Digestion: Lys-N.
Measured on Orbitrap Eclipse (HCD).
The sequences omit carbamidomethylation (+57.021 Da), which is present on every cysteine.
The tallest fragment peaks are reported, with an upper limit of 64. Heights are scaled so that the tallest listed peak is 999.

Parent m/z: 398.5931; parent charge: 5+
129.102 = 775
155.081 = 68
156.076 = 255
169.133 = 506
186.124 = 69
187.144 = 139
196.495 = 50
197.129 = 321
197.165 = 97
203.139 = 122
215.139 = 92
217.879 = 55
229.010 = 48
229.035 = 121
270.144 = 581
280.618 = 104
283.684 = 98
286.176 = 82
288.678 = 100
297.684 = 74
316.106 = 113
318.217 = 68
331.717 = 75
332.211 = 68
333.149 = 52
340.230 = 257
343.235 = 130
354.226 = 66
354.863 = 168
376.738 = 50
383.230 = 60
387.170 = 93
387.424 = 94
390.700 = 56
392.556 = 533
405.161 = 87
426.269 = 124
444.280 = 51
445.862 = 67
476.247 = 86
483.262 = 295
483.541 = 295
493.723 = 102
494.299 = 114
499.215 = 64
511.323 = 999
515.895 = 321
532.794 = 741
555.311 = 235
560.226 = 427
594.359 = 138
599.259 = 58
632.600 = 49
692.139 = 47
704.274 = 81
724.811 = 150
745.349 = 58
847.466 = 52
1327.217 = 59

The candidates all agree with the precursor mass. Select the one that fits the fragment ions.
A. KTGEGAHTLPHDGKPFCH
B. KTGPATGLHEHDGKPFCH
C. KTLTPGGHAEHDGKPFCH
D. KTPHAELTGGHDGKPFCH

Best fit: C

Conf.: 0.99
Ion assignments: 156.076 y1 | 280.618 y4(2+) | 316.106 y2 | 333.149 y8(3+) | 343.235 b3 | 405.161 int. PFC | 426.269 b4-H2O | 444.280 b4 | 483.541 y13(3+) | 499.215 y8(2+) | 515.895 y14(3+) | 560.226 y4 | 599.259 y10(2+) | 724.811 y13(2+) | 745.349 y6